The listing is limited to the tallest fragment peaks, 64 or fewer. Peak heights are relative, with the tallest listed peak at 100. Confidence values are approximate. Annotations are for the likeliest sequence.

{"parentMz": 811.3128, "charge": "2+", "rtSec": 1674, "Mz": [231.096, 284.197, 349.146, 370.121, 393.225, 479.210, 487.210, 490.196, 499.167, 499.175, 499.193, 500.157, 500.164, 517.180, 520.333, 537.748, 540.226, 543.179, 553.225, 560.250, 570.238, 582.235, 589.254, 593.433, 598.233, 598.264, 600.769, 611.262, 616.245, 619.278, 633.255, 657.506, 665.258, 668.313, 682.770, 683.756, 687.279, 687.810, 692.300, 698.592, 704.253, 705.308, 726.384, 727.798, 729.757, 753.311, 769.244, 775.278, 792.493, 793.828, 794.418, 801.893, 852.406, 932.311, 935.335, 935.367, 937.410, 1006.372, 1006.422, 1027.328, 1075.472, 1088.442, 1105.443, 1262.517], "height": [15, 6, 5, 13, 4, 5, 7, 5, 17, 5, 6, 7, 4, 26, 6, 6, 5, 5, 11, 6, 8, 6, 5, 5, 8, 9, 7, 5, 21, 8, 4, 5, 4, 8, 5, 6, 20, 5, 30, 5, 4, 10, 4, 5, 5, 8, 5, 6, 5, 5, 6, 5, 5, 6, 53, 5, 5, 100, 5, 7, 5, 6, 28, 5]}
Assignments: y5 692.300 | y6 935.335 | y7 1006.372 | y8 1105.443 | y8²⁺ 553.225 | b4 517.180 | b5 616.245 | b6 687.279 | y4-NH3 560.250 | b3-H2O 370.121 | b4-H2O 499.167 | b5-H2O 598.233 | b8-H2O 1027.328 | a2 231.096
ID: EEEEVAY(+79.97)DWSER (good, 90%)
Elemental formula: C66H93N16O30P; Calculated monoisotopic mass: 1620.5981 Da; Error: +8.0 ppm; Backbone bonds with an ion: 4 of 11; Protein match: Dystonin (DST, Q03001); Residues: 719-730; Measured neutral mass: 1620.611 Da; Order not fixed by the main ion series: D8-R12

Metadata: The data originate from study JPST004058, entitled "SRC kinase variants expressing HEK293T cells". The sample material stems from Homo sapiens. Experimental condition: strain: HEK293T; material: cell lysate; extract: TiO2 phosphopeptide enrichment. The digesting enzyme was trypsin.